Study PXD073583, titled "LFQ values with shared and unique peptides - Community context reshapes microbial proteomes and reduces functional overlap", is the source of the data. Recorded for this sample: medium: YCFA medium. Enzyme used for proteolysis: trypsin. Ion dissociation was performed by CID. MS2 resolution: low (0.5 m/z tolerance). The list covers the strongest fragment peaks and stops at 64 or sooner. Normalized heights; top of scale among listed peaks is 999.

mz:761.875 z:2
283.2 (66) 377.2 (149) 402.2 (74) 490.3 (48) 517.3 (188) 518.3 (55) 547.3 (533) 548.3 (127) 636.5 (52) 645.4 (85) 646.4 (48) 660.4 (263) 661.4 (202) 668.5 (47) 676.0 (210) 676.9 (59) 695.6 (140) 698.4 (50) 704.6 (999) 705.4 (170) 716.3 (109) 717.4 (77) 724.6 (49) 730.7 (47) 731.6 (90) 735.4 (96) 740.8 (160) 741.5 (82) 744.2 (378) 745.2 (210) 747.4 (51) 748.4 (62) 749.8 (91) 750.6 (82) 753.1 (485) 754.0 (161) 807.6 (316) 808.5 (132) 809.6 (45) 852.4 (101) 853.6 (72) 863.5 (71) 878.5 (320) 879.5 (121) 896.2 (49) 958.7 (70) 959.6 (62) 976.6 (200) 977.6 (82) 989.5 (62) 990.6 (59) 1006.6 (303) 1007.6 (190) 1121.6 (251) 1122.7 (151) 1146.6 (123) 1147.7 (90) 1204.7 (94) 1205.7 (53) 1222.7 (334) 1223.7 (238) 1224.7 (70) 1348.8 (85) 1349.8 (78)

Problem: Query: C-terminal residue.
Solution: Arginine, written R.

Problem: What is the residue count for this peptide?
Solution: It contains 14 residues.

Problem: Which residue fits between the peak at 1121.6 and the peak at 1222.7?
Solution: The distance between the peaks is 101.1, which fits the residue mass of threonine (T), 101.0.

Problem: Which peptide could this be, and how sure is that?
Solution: DGKTDQAFIGISDR
Match probability: 99%
Next best: none close

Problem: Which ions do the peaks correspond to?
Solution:
283.2  b3-H2O
377.2  y3
402.2  b4
490.3  y4
517.3  b5
518.3  b5 isotope
547.3  y5
548.3  y5 isotope
645.4  b6
660.4  y6
676.0  y12(2+)
695.6  y13-H2O(2+)
698.4  b7-H2O
704.6  y13(2+)
716.3  b7
753.1  precursor-H2O(2+)
807.6  y7
808.5  y7 isotope
863.5  b8
878.5  y8
879.5  y8 isotope
976.6  b9
977.6  b9 isotope
989.5  y9-NH3
1006.6  y9
1007.6  y9 isotope
1121.6  y10
1122.7  y10 isotope
1146.6  b11
1147.7  b11 isotope
1204.7  y11-H2O
1222.7  y11
1223.7  y11 isotope
1348.8  b13
1349.8  b13 isotope

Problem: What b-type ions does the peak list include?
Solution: b4, b5, b6, b7, b8, b9, b11 and b13.

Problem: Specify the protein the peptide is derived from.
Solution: TldD protein (SAMN02745229_00647, A0A1M5TXM7, Butyrivibrio fibrisolvens), residues 200 to 213.

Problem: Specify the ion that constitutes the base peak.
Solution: m/z 704.6 is y13(2+): the last 13 residues (GKTDQAFIGISDR), charge 2+.